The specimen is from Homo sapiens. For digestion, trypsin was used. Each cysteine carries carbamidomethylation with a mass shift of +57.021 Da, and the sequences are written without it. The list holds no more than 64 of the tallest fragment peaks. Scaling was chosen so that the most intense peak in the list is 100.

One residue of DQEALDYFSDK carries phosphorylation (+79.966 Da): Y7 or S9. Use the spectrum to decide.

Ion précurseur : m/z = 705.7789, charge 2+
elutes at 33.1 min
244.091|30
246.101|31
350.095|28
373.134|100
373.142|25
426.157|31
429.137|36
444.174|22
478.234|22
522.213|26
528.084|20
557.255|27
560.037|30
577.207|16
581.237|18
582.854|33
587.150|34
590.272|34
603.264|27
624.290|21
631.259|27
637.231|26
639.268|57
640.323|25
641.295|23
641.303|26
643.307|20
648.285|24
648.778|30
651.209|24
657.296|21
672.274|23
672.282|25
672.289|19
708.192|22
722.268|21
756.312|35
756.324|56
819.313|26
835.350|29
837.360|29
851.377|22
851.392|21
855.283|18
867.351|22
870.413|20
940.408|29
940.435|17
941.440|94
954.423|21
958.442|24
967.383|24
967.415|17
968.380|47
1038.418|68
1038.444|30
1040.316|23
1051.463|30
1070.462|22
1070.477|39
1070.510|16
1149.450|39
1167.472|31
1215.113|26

The modified site is S9, giving DQEALDYFS(ph)DK. y3 at 429.137 and b7 at 835.350 can be explained by S9 but not by Y7.

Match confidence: 99%
Fragment ions:
- 429.137: y3 +S(ph)DK
- 967.383: y7
- 1038.418: y8 +A
- 1167.472: y9 +E
- 244.091: b2 +DQ
- 373.134: b3 +E
- 444.174: b4 +A
- 557.255: b5 +L
- 672.282: b6 +D
- 835.350: b7 +Y
- 478.234: y4-H3PO4
- 641.295: y5-H3PO4
- 756.324: y6-H3PO4
- 940.435: y8-H3PO4
- 1149.450: y9-H2O
- 639.268: y10-H2O^2+
- 426.157: b4-H2O